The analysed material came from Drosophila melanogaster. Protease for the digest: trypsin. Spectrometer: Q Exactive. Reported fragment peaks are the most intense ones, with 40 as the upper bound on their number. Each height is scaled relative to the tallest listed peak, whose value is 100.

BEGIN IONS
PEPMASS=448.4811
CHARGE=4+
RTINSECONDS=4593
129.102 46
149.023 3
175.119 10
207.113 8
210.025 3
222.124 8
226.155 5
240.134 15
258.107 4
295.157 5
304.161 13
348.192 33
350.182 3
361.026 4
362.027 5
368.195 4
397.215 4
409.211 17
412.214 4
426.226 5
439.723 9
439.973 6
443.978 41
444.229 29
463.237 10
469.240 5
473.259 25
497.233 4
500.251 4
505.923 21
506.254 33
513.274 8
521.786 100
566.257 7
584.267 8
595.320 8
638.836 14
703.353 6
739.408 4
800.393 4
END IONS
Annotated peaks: 175.119 = y1 +R, 304.161 = y2 +E, 295.157 = y4(2+) +RE, 409.211 = y6(2+) +VE, 473.259 = y7(2+) +K, 521.786 = y8(2+) +P, 348.192 = y8(3+), 595.320 = y9(2+) +F, 397.215 = y9(3+), 638.836 = y10(2+) +S, 426.226 = y10(3+), 703.353 = y11(2+) +E, 469.240 = y11(3+), 800.393 = y6-NH3, 513.274 = y8-NH3(2+), 240.134 = b2-H2O, 368.195 = b3-H2O, 497.233 = b4-H2O, 584.267 = b5-H2O, 443.978 = precursor-H2O(4+), 444.229 = precursor-NH3(4+), 226.155 = int. PK, 258.107 = int. QE, 739.408 = int. PKVERE
Candidate sequences:
1. EKQESFPKVEREER [0.99]
Modified residues: none
Molecular formula: C76H123N23O27
Precursor mass error: -0.3 ppm
Explained intensity: 68%
Bonds covered: 9 of 13
Source protein: IP13321p (Dmel\CG15784, Q9W4C1)
Position in protein: 510-523
Order not fixed by the main ion series: E1-Q3, V9-E10, R11-E12